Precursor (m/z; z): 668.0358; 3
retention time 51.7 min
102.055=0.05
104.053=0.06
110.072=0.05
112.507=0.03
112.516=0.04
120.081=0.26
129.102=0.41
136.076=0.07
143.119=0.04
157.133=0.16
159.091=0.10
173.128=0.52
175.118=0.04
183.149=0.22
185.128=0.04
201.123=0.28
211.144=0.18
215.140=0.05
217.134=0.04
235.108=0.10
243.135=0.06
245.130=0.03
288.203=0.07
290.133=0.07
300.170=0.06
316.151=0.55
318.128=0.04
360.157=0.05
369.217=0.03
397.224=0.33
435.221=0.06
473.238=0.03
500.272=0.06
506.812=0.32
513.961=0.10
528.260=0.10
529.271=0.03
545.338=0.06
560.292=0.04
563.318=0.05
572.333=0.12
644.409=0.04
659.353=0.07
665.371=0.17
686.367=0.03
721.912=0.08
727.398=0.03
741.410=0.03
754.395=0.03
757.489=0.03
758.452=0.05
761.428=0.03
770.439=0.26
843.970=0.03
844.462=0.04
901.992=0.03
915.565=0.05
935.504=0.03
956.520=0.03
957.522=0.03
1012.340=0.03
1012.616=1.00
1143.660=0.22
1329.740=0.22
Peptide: SLDFPIWMPSALVKELR, probability 0.99
Mods: none | Chemical formula: C94H148N22O24S | Share of listed intensity explained: 78% | Backbone bonds with an ion: 13 of 16 | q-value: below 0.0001 | Protein match: ABC transporter permease (Amuc_1167, B2URA7) | Protein's organism: Akkermansia muciniphila | Precursor neutral mass: 2001.086 Da
Labelled peaks:
102.055=0.05 "imm(E)"
104.053=0.06 "imm(M)"
110.072=0.05 "?"
112.507=0.03 "?"
112.516=0.04 "?"
120.081=0.26 "imm(F)"
129.102=0.41 "?"
136.076=0.07 "?"
143.119=0.04 "?"
157.133=0.16 "AL-CO internal"
159.091=0.10 "imm(W)"
173.128=0.52 "a2"
175.118=0.04 "y1"
183.149=0.22 "PI-CO internal"
185.128=0.04 "AL internal"
201.123=0.28 "b2"
211.144=0.18 "PI internal"
215.140=0.05 "EL-CO internal"
217.134=0.04 "FP-CO internal"
235.108=0.10 "?"
243.135=0.06 "EL internal"
245.130=0.03 "FP internal"
288.203=0.07 "y2"
290.133=0.07 "WM-CO internal"
300.170=0.06 "IW internal"
316.151=0.55 "b3"
318.128=0.04 "WM internal"
360.157=0.05 "DFP internal"
369.217=0.03 "?"
397.224=0.33 "PIW internal"
435.221=0.06 "?"
473.238=0.03 "LDFP internal"
500.272=0.06 "?"
506.812=0.32 "y9²⁺"
513.961=0.10 "?"
528.260=0.10 "?"
529.271=0.03 "?"
545.338=0.06 "y4"
560.292=0.04 "?"
563.318=0.05 "?"
572.333=0.12 "y10²⁺"
644.409=0.04 "y5"
659.353=0.07 "?"
665.371=0.17 "y11²⁺"
686.367=0.03 "?"
721.912=0.08 "y12²⁺"
727.398=0.03 "?"
741.410=0.03 "?"
754.395=0.03 "?"
757.489=0.03 "y6"
758.452=0.05 "?"
761.428=0.03 "y13-H2O²⁺"
770.439=0.26 "y13²⁺"
843.970=0.03 "y14²⁺"
844.462=0.04 "?"
901.992=0.03 "?"
915.565=0.05 "y8"
935.504=0.03 "?"
956.520=0.03 "?"
957.522=0.03 "?"
1012.340=0.03 "?"
1012.616=1.00 "y9"
1143.660=0.22 "y10"
1329.740=0.22 "y11"

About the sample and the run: Sample organism: Akkermansia muciniphila ATCC BAA-835. Recorded for this sample: strain: MucT (ATCC BAA-835); material: cells; medium: basal medium; treatment: vehicle control; time: 12 h. The proteins were cleaved with trypsin. Note that the data were acquired on Orbitrap Exploris 480 with HCD fragmentation.